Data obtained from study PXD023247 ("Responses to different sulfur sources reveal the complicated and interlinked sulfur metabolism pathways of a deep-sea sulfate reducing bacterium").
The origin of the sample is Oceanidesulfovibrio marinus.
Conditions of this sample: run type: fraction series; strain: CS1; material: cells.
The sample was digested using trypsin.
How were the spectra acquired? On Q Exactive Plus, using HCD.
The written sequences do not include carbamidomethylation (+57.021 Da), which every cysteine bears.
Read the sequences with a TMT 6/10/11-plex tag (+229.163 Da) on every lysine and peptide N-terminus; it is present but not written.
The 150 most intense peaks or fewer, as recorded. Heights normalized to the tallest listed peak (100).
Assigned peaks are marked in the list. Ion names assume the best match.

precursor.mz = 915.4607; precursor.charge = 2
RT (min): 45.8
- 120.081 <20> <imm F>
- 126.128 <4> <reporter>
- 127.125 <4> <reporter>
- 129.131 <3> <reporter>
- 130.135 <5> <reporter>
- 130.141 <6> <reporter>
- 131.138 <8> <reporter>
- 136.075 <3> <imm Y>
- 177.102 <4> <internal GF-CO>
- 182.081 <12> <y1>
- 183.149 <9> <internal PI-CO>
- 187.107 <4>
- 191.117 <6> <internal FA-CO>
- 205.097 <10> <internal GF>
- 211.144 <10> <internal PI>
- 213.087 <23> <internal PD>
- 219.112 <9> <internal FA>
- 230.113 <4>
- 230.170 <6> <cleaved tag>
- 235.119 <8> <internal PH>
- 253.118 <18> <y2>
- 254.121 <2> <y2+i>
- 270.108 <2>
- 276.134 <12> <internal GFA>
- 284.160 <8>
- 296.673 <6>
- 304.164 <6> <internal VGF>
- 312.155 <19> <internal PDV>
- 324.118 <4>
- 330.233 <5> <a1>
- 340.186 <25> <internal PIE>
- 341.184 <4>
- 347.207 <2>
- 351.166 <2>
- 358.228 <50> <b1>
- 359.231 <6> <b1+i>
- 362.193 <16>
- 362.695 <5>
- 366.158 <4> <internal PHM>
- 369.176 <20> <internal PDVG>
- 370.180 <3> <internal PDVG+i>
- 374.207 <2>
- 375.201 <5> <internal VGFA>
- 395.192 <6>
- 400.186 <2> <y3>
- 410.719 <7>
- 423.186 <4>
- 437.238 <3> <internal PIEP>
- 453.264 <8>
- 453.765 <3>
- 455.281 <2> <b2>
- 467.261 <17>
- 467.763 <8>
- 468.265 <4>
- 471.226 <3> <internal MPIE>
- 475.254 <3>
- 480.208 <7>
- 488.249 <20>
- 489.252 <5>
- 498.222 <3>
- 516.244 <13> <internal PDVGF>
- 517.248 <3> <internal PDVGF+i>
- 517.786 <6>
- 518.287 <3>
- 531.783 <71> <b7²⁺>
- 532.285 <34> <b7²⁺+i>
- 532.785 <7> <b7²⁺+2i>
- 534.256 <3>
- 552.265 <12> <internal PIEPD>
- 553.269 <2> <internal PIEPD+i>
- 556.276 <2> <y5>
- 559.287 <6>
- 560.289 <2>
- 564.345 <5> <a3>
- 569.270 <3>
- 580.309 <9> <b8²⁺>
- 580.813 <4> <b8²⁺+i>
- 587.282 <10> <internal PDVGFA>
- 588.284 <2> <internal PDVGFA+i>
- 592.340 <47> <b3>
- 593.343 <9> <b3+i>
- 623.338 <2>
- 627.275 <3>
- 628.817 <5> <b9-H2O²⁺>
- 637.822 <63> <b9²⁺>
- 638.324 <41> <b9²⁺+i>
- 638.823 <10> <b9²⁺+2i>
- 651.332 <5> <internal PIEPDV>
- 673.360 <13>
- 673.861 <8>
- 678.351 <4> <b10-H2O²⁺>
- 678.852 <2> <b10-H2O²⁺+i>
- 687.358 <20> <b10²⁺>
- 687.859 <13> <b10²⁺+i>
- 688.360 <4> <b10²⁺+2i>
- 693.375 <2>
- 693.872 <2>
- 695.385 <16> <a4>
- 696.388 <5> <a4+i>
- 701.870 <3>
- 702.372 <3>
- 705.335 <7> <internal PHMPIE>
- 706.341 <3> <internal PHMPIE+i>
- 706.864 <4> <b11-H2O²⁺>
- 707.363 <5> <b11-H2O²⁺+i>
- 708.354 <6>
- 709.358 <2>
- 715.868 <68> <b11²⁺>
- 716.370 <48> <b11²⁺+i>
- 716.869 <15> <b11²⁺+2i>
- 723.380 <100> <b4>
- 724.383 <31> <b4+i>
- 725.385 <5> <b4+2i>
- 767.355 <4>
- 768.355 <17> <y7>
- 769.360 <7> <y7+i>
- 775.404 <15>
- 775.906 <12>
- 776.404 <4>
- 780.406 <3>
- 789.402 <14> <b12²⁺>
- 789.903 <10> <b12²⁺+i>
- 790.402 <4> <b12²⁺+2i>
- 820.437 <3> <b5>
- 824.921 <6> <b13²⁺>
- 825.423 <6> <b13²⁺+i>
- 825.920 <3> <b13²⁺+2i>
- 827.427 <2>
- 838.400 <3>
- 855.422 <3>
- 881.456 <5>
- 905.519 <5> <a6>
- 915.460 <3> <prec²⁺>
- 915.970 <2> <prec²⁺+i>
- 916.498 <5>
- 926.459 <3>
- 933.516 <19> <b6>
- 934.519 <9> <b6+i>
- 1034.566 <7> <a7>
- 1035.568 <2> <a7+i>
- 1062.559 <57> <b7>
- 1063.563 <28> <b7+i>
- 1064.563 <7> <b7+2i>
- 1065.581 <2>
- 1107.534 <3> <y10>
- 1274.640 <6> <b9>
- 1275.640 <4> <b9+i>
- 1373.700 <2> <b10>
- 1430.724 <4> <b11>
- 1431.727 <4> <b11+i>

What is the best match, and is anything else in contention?
QPHMPIEPDVGFAY (0.99)

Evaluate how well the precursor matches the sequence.
Error in ppm: +2.6 (calculated m/z 915.4583).

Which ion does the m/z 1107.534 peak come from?
The ion observed at m/z 1107.534 is y10. It represents the last 10 residues (PIEPDVGFAY), charge 1+.

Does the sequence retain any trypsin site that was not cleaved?
The peptide contains none.

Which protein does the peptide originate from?
2Fe-2S iron-sulfur cluster binding domain-containing protein (E8L03_11880, A0ABX6NH41), residues 363 to 376 (not unique: other genes encoding it, 1).